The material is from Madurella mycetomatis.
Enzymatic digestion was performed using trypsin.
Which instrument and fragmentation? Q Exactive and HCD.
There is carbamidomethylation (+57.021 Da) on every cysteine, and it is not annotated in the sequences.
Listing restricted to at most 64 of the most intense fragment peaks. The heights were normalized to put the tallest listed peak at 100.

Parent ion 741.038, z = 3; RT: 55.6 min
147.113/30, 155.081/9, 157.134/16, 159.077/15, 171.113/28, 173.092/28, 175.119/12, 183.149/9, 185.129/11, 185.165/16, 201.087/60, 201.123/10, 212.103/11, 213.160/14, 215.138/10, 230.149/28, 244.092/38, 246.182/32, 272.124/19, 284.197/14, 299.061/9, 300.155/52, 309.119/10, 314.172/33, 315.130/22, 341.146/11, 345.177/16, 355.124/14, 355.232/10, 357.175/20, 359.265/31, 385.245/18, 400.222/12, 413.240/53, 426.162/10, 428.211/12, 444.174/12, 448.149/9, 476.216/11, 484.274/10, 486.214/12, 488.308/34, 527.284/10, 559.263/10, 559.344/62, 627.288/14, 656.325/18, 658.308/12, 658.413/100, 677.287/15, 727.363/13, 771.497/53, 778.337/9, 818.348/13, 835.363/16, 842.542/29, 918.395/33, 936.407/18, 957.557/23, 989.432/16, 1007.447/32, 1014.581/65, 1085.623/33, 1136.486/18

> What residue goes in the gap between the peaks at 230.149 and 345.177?
Gap: 115.028 | Match: aspartate (D) | Residue mass: 115.027

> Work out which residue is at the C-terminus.
K, lysine.

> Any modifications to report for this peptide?
Modifications to report: none.

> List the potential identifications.
TKDMGGSTGTAEAGDAIVAELVK
Confidence in the match: confident

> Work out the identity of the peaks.
147.113 -> y1 | 246.182 -> y2 | 359.265 -> y3 | 488.308 -> y4 | 559.344 -> y5 | 658.413 -> y6 | 771.497 -> y7 | 842.542 -> y8 | 957.557 -> y9 | 1014.581 -> y10 | 1085.623 -> y11 | 230.149 -> b2 | 345.177 -> b3 | 173.092 -> b3^2+ | 476.216 -> b4 | 677.287 -> b7 | 778.337 -> b8 | 835.363 -> b9 | 936.407 -> b10 | 1007.447 -> b11 | 1136.486 -> b12 | 918.395 -> b10-18 | 989.432 -> b11-18 | 157.134 -> internal-AI-28 | 159.077 -> internal-TG | 171.113 -> internal-VA | 185.129 -> internal-AI | 185.165 -> internal-IV-28 | 201.087 -> internal-AE | 213.160 -> internal-IV | 244.092 -> internal-AGD | 272.124 -> internal-AEA | 284.197 -> internal-AIV | 300.155 -> internal-DAI | 314.172 -> internal-AEL | 315.130 -> internal-AGDA | 355.232 -> internal-AIVA | 357.175 -> internal-GDAI | 413.240 -> internal-IVAE